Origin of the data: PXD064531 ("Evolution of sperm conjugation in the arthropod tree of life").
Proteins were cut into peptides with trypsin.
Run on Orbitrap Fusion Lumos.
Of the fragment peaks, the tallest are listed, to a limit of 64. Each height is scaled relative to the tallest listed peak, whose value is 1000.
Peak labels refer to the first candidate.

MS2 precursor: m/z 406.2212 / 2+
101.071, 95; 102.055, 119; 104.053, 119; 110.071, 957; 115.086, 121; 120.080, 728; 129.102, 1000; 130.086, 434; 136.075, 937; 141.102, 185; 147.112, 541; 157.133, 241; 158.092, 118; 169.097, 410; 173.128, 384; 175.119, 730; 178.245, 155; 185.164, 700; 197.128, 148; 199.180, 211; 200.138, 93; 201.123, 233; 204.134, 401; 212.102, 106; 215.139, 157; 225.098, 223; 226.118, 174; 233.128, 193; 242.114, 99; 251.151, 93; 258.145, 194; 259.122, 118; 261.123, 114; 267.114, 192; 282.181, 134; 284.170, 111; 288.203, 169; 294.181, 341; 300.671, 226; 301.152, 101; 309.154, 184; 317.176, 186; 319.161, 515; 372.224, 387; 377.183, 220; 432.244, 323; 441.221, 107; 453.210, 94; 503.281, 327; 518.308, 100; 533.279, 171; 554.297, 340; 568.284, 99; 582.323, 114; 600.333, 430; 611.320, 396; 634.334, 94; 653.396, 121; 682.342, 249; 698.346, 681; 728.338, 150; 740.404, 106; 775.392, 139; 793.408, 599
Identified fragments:
| m/z | ion |
|---|---|
| 120.08 | imm(F) |
| 129.10 | y1-H2O |
| 130.09 | y1-NH3 |
| 136.08 | imm(Y) |
| 147.11 | y1 |
| 173.13 | a2 |
| 201.12 | b2 |
| 242.11 | int. SGP |
| 258.15 | b3 |
| 294.18 | y2 |
| 554.30 | y4 |
| 611.32 | y5 |
| 698.35 | y6 |
Call: LSGPYFK
Est. probability: 0.90
Also possible: VTGPFYK (confidence 0.10)
More than one sequence is compatible with the scan.
Modifications: none
Elemental formula: C40H58N8O10
Monoisotopic mass: 810.4276 Da
Protein: ADP-ribosylhydrolase ARH3 (g.24392, A0A1B6EWH7)
Residues: 52-58